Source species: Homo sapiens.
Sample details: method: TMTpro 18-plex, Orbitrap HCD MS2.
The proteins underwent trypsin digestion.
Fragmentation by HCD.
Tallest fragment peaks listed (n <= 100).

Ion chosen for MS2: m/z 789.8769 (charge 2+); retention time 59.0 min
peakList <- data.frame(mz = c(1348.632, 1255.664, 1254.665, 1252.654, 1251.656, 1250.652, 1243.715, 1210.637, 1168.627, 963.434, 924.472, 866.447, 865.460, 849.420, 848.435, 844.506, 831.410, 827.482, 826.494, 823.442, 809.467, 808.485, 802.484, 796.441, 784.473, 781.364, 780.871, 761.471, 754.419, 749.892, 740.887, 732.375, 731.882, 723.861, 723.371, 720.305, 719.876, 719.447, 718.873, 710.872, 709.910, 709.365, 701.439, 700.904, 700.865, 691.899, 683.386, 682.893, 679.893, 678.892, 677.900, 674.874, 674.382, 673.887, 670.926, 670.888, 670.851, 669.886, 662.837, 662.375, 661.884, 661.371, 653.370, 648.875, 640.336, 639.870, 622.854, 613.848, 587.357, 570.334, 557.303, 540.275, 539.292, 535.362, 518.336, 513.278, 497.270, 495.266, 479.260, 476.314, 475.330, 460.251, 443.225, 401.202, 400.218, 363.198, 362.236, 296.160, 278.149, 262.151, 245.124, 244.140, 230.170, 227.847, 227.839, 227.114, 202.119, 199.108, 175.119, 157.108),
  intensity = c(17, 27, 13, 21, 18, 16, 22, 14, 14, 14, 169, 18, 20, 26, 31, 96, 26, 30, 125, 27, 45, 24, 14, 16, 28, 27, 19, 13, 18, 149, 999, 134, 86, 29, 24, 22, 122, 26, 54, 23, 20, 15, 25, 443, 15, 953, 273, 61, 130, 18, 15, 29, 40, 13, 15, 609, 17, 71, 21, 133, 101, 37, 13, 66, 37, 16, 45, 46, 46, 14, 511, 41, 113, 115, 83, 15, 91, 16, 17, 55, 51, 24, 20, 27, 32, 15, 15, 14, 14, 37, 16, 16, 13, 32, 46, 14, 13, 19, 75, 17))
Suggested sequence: (tmtpro)-GRS(ph)RT(ph)PPTSR - 99%
PTMs: a TMTpro tag on the N-terminus, phosphorylation on S3 and phosphorylation on T5 | Precursor error: -0.5 ppm | Explained intensity: 31% | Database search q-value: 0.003 | Protein match: Serine/arginine repetitive matrix protein 2 (SRRM2, Q9UQ35) | Protein positions: 1840-1849 | Measured neutral mass: 1577.739 Da
Assigned peaks: 157.108 (y1-H2O) | 175.119 (y1) | 244.140 (y2-H2O) | 245.124 (y2-NH3) | 262.151 (y2) | 278.149 (int PPT-H2O) | 296.160 (int PPT) | 362.236 (b1) | 363.198 (y3) | 443.225 (y4-NH3) | 460.251 (y4) | 518.336 (b2) | 539.292 (y5-H2O) | 540.275 (y5-NH3) | 557.303 (y5) | 587.357 (b3-H3PO4) | 640.336 (y6-H3PO4) | 720.305 (y6-H2O) | 740.887 (parent-H3PO4²⁺) | 780.871 (parent-H2O²⁺) | 781.364 (parent-NH3²⁺) | 796.441 (y7-H3PO4) | 924.472 (b5-H3PO4) | 963.434 (y8-H3PO4)